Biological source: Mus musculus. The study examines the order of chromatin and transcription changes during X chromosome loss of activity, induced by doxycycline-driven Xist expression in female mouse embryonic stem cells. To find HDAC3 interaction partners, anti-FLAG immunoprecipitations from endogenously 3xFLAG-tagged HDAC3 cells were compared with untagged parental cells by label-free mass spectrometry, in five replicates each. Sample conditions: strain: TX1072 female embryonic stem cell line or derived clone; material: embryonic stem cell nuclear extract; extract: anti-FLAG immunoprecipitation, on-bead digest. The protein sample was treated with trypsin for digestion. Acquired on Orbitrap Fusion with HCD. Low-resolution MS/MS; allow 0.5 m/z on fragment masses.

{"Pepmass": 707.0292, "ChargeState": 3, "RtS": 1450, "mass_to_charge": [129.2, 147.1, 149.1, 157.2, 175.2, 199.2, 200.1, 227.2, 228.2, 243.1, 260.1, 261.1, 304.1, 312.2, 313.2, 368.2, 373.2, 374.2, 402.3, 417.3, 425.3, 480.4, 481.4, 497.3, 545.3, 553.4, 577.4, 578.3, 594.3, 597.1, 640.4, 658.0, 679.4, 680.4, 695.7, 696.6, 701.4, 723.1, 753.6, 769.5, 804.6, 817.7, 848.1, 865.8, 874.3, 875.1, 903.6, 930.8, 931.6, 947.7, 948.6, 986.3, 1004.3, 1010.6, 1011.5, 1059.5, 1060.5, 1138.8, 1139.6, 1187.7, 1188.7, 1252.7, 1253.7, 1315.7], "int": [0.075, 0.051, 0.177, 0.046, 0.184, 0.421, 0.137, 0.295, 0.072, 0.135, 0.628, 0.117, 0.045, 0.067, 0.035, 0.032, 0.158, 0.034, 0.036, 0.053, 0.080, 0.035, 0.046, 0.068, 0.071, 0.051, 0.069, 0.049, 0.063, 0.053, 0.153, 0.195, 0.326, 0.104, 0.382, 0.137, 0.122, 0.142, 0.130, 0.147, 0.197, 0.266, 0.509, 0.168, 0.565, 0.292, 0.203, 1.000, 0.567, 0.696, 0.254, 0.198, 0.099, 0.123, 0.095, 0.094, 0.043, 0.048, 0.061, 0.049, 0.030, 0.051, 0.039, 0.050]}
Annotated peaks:
y1	175.2
y2	312.2
y3	425.3
y4	553.4
y5	640.4
y6	769.5
y8	1010.6
y9	1138.8
y10	1252.7
y11^2	695.7
y13^2	817.7
y13^3	545.3
y14^2	874.3
y15^2	930.8
b2	260.1
b3	373.2
b14^2	848.1
b2-NH3	243.1
precursor-H2O^3	701.4
b3 13C	374.2
y8 13C	1011.5
y10 13C	1253.7
Assignment: MQILEDHNKQLESQLHR - 99%
Precursor mass error: +0.8 ppm
Cleavages seen: 13 of 16
Measured neutral mass: 2118.066 Da